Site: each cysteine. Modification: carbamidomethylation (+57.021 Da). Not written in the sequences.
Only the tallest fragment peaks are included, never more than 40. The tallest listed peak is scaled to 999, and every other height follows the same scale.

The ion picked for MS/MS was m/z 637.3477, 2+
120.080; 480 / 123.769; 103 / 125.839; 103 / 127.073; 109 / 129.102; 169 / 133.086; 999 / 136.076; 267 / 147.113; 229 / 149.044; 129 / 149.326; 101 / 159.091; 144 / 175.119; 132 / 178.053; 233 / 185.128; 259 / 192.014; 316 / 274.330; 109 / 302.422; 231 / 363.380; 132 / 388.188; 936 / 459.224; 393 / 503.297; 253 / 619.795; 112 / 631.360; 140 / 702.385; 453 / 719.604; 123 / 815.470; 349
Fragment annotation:
175.119 → y1
503.297 → y5
631.360 → y6
702.385 → y7
815.470 → y8
388.188 → b3
459.224 → b4
185.128 → int(LA)
136.076 → imm(Y)
First choice: (pyro)-QYLALAQGLGTR (confidence 99%)
Formula: C57H92N16O17; Theoretical neutral mass: 1272.6826 Da; Cleavages seen: 6 of 11; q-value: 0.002; Measured neutral mass: 1272.681 Da; Residues the ladder does not order: Q1-L3, G8-T11

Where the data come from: The protein sample was treated with trypsin for digestion. Spectrometer: Orbitrap Fusion. These are deconvoluted peaks, so an ion of higher charge, the precursor included, can appear at its 1+ m/z.